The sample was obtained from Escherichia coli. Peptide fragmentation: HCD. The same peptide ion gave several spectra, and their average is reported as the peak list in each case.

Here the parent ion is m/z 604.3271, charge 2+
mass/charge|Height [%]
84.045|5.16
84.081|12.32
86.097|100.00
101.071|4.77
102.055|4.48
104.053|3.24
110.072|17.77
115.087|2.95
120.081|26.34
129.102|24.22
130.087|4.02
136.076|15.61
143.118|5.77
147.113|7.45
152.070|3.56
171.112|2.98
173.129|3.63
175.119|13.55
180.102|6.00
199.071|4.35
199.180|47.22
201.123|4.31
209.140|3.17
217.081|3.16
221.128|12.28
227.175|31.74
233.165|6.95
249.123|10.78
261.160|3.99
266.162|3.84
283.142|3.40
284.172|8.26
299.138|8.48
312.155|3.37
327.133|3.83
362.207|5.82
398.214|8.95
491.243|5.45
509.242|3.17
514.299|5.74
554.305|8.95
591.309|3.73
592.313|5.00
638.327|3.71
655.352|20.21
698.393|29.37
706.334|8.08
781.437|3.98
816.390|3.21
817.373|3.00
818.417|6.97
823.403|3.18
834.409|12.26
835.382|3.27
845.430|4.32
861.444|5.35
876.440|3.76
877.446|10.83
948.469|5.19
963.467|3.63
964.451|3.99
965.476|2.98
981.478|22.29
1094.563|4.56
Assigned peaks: K-NH3 immonium 84.081; L/I immonium 86.097; H immonium 110.072; F immonium 120.081; y1-H2O 129.102; y1-NH3 130.087; Y immonium 136.076; y1 147.113; a2 199.180; b2 227.175; int(LF-CO) 233.165; int(LF) 261.160; y2-H2O 266.162; y2 284.172; int(FY(+15.99)-CO) 299.138; int(FY(+15.99)) 327.133; y3 398.214; y8^2 491.243; y5 554.305; y6-NH3 638.327; y6 655.352; y7 834.409; y8-H2O 963.467; y8-NH3 964.451; y8 981.478; y9 1094.563
What it could be:
  ILFY(+15.99)TGVNHK - 0.99
PTMs: oxidation on Y4 | Calculated mass: 1206.6397 Da | Organism: Escherichia coli | Order taken from the database: G6-V7